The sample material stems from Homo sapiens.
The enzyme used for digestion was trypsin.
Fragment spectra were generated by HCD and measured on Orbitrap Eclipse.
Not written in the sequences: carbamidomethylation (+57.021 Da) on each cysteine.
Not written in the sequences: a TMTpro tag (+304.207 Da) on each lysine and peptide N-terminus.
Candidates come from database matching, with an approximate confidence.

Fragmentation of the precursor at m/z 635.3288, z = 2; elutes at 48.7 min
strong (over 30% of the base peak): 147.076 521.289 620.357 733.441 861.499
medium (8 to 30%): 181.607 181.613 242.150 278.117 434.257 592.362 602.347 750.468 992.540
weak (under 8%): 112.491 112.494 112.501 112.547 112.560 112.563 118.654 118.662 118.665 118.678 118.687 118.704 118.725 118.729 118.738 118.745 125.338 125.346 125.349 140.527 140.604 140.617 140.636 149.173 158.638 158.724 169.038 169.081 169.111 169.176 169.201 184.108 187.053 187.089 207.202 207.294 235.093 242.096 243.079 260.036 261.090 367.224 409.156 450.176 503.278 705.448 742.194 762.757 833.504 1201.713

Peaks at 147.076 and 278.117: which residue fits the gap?
It works out to 131.041, which fits methionine (M) (residue mass 131.040).

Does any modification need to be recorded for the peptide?
No modifications to list.

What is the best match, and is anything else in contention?
ESVLQMMQ
Posterior probability: 99%

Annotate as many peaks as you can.
147.076 -> y1; 242.150 -> int(LQ); 261.090 -> y2-NH3; 278.117 -> y2; 409.156 -> y3; 434.257 -> b1; 503.278 -> b2-H2O; 521.289 -> b2; 592.362 -> a3; 602.347 -> b3-H2O; 620.357 -> b3; 705.448 -> a4; 733.441 -> b4; 833.504 -> a5; 861.499 -> b5; 992.540 -> b6